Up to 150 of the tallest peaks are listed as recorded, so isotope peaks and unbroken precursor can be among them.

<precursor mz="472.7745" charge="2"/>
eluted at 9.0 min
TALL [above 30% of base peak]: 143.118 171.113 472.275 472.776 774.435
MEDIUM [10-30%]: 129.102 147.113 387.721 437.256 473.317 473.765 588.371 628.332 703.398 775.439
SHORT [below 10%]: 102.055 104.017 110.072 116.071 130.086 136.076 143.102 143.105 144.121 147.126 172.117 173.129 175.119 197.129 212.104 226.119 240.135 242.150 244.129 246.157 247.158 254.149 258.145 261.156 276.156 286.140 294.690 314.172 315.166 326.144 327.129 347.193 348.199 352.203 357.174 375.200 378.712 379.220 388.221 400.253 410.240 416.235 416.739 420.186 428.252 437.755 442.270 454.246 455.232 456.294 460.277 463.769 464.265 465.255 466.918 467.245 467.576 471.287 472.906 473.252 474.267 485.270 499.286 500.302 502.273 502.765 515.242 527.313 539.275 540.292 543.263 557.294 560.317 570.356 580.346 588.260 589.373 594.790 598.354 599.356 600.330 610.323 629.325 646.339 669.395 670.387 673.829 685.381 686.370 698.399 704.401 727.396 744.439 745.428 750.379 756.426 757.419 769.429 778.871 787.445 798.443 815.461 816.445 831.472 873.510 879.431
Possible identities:
* AVADKLAEK [99%]
Molecular formula: C41H73N11O14; Precursor error: +0.6 ppm; Source protein: Peptidase M16 domain protein (Amuc_0576, B2UPD6); Neutral mass: 943.534 Da
Identified fragments:
m/z 774.435: y(7)
m/z 143.118: a(2)
m/z 472.776: parent^2+
m/z 171.113: b(2)
m/z 387.721: y(7)^2+
m/z 437.256: y(8)^2+
m/z 703.398: y(6)
m/z 775.439: y(7) iso1
m/z 588.371: y(5)
m/z 129.102: y(1)-18
m/z 147.113: y(1)
m/z 460.277: y(4)
m/z 347.193: y(3)
m/z 388.221: y(7)^2+ iso1
m/z 756.426: y(7)-18
m/z 428.252: y(8)-18^2+
m/z 437.755: y(8)^2+ iso1
m/z 130.086: y(1)-17
m/z 598.354: b(6)
m/z 704.401: y(6) iso1
m/z 798.443: b(8)
m/z 463.769: parent-18^2+
m/z 873.510: y(8)
m/z 442.270: y(4)-18
m/z 258.145: y(2)-18
m/z 669.395: b(7)
m/z 144.121: a(2) iso1
m/z 352.203: y(6)^2+
m/z 685.381: y(6)-18
m/z 315.166: int ADK
m/z 242.150: b(3)
m/z 276.156: y(2)
m/z 244.129: int DK
m/z 589.373: y(5) iso1
m/z 570.356: y(5)-18
m/z 580.346: b(6)-18
m/z 294.690: y(5)^2+
m/z 172.117: b(2) iso1
m/z 686.370: y(6)-17
m/z 485.270: b(5)
m/z 357.174: b(4)
m/z 378.712: y(7)-18^2+
m/z 102.055: imm(E)
m/z 599.356: b(6) iso1
m/z 314.172: int LAE
m/z 286.140: int VAD
m/z 348.199: y(3) iso1

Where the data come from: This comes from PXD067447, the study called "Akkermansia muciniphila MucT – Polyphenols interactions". Origin (species): Akkermansia muciniphila ATCC BAA-835. The sample: strain: MucT (ATCC BAA-835); material: cells; medium: basal medium; treatment: vehicle control; time: 21 h. The peptides come from proteins digested with trypsin. These are HCD spectra acquired on Orbitrap Exploris 480.